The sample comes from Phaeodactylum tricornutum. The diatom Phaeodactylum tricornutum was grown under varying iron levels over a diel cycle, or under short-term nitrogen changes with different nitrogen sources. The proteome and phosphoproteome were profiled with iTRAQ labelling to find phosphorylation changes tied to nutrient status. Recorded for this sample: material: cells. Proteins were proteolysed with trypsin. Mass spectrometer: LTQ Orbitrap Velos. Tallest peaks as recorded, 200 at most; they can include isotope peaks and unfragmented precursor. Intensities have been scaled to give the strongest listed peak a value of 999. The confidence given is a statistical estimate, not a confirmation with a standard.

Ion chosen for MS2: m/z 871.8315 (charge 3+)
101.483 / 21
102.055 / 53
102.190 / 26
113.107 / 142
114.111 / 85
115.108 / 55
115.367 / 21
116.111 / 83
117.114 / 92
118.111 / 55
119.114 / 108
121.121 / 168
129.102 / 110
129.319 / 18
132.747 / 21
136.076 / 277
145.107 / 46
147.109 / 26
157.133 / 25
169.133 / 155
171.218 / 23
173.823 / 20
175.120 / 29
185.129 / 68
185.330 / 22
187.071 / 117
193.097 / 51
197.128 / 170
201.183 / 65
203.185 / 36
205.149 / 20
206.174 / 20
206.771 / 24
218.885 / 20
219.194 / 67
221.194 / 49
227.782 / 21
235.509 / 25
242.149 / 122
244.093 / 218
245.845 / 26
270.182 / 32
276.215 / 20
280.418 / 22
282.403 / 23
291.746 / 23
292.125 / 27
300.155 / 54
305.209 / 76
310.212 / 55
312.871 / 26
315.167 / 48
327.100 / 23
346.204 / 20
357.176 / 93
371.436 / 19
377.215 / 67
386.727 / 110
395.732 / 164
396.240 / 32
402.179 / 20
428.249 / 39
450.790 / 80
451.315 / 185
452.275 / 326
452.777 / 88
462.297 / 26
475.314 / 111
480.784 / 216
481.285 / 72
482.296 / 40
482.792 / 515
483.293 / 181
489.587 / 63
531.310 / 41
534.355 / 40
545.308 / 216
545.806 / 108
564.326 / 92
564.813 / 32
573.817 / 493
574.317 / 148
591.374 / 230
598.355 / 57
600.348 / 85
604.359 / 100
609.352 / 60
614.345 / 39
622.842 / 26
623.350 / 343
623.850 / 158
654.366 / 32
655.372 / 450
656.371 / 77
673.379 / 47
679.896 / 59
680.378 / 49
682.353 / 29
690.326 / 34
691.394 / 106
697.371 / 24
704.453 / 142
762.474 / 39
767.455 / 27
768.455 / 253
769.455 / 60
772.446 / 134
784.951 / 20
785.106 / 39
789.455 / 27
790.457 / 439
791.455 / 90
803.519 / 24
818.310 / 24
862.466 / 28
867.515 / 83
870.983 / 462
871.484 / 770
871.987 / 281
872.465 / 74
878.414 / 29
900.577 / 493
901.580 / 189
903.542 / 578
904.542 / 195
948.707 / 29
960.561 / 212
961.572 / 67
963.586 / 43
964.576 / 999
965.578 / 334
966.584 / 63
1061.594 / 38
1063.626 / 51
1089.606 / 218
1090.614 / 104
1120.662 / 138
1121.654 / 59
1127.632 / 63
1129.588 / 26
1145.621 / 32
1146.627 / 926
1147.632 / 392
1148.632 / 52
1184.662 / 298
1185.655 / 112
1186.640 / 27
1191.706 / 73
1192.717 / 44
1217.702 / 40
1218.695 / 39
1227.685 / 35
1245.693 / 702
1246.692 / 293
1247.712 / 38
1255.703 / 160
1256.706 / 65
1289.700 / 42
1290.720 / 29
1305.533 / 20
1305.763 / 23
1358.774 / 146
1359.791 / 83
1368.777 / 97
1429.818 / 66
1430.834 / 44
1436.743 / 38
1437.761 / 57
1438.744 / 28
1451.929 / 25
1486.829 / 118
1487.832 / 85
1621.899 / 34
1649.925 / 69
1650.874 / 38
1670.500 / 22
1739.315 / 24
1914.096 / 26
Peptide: (itraq8)-GIESVLGQ(deam)GVIAGYPVLGM(ox)K(itraq8)
Confidence in the match: confident, 99%
Modified residues: an iTRAQ 8-plex tag on the N-terminus, deamidation on Q8, oxidation on M19 and an iTRAQ 8-plex tag on K20
Elemental formula: C104[13C]14H197N27[15N]2O34S
Calculated monoisotopic mass: 2612.4709 Da
Mass error: +0.7 ppm
Protein match: Elongation factor G, mitochondrial (PHATRDRAFT_11189, B7FVU7)
Protein positions: 577-596
Species: Phaeodactylum tricornutum
Stretches of unproven order: G1-I2
Ion assignments: 964.576 (y(6)), 1146.627 (b(9)), 1245.693 (b(10)), 903.542 (b(6)), 482.792 (y(6)²⁺), 900.577 (y(6)-CH4SO), 655.372 (y(3)), 790.457 (b(5)), 1147.632 (b(9) isotope), 965.578 (y(6) isotope), 1184.662 (y(8)), 1246.692 (b(10) isotope), 136.076 (Imm-Y), 768.455 (y(4)), 591.374 (y(3)-CH4SO), 244.093 (internal GQ(deam)G), 1089.606 (b(8)), 960.561 (b(7)), 904.542 (b(6) isotope), 901.580 (y(6)-CH4SO isotope), 451.315 (y(1)), 483.293 (y(6)²⁺ isotope), 197.128 (internal PV), 121.121 (reporter), 1255.703 (y(9)), 169.133 (internal PV-CO), 1358.774 (b(11)), 704.453 (y(4)-CH4SO), 113.107 (reporter), 1120.662 (y(8)-CH4SO), 772.446 (b(5)-H2O), 242.149 (internal IAG), 1486.829 (b(13)), 187.071 (internal GQ(deam)), 1185.655 (y(8) isotope), 475.314 (b(2)), 119.114 (reporter), 691.394 (b(4)), 1090.614 (b(8) isotope), 604.359 (b(3)), 1368.777 (y(10)), 357.176 (internal LGQ(deam)G), 117.114 (reporter), 564.326 (y(7)²⁺), 791.455 (b(5) isotope), 1487.832 (b(13) isotope), 114.111 (reporter), 116.111 (reporter), 867.515 (y(5)), 450.790 (y(6)-CH4SO²⁺), 656.371 (y(3) isotope), 305.209 (tag ion), 1191.706 (y(9)-CH4SO), 185.129 (internal IA), 961.572 (b(7) isotope), 1429.818 (b(12)), 1256.706 (y(9) isotope), 966.584 (y(6) 2nd isotope), 1127.632 (y(7)), 769.455 (y(4) isotope), 598.355 (y(2)), 310.212 (internal PVL), 118.111 (reporter), 115.108 (reporter), 300.155 (internal LGQ(deam)), 102.055 (Imm-E), 1148.632 (b(9) 2nd isotope), 673.379 (b(4)-H2O), 1192.717 (y(9)-CH4SO isotope), 534.355 (y(2)-CH4SO), 1217.702 (a(10)), 1218.695 (a(10) isotope), 1227.685 (b(10)-H2O), 270.182 (internal VLG), 1129.588 (b(9)-NH3), 157.133 (internal IA-CO)